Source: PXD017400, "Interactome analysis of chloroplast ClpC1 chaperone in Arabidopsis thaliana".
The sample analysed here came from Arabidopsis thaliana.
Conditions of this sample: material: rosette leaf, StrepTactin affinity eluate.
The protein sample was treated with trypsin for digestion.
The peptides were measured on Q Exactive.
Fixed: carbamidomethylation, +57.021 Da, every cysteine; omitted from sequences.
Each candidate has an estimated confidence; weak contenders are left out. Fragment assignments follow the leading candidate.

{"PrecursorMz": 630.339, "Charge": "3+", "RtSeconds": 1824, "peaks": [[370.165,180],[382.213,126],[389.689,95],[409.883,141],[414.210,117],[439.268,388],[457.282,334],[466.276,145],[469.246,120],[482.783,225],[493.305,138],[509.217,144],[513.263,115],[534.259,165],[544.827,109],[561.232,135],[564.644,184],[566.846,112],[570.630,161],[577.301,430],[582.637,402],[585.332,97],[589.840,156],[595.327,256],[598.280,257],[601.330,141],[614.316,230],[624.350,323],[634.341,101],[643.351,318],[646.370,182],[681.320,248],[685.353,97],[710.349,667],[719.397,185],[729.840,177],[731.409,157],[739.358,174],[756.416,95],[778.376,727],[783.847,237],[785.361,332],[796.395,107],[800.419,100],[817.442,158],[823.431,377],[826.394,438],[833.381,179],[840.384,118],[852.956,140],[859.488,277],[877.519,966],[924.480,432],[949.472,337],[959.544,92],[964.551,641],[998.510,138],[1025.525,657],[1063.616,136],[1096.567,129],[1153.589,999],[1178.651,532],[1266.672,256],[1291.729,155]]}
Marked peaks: y8 877.519, y8^2 439.268, y9 964.551, y9^2 482.783, y10 1063.616, y11 1178.651, y12 1291.729, y12^2 646.370, y15^2 817.442, y16^2 852.956, y17^3 601.330, b4 370.165, b5 469.246, b6 598.280, b8 826.394, y8-H2O 859.488, int PANV 382.213
First choice: SPANVEIDVSPSKLAFSK
Est. probability: 0.99
Next best: none
Elemental formula: C84H137N21O28